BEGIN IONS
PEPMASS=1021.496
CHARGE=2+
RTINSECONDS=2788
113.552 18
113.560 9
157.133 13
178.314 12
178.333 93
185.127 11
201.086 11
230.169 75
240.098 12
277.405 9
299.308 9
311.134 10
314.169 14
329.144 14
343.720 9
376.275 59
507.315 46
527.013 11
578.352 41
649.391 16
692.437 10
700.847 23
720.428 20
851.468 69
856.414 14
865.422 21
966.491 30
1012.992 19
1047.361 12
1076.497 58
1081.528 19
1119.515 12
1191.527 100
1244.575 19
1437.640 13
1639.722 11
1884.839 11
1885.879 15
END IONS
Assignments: 376.28 y1 | 507.32 y2 | 578.35 y3 | 649.39 y4 | 720.43 y5 | 851.47 y6 | 966.49 y7 | 1081.53 y8 | 1244.58 y9 | 700.85 y10²⁺ | 185.13 b2 | 314.17 b3 | 1076.50 b9 | 1191.53 b10 | 157.13 a2 | 1012.99 p-NH3²⁺ | 201.09 int. AE | 311.13 int. AEQ-H2O | 329.14 int. AEQ | 230.17 intact tag
Match: LAEQAERYDDMAAAMK(+229.16)
Posterior probability: 99%
Modified residues: a TMT 6/10/11-plex tag on K16
Elemental formula: C83[13C]4H141N22[15N]O29S2
Calculated mass: 2040.9812 Da
Backbone bonds with an ion: 12 of 15
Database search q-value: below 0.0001
Neutral mass: 2040.977 Da

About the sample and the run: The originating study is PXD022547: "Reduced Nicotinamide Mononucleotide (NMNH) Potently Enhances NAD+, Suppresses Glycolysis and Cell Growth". Source species: Homo sapiens. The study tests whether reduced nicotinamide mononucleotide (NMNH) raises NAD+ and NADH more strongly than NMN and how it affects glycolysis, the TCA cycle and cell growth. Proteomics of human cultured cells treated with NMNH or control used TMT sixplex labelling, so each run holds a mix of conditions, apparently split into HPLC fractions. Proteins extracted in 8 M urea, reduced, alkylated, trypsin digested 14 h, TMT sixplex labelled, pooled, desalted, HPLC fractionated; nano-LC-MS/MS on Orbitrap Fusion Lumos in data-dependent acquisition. Sample details: material: cultured cells. Peptides were generated by digestion with trypsin. Acquired on Orbitrap Fusion Lumos with HCD.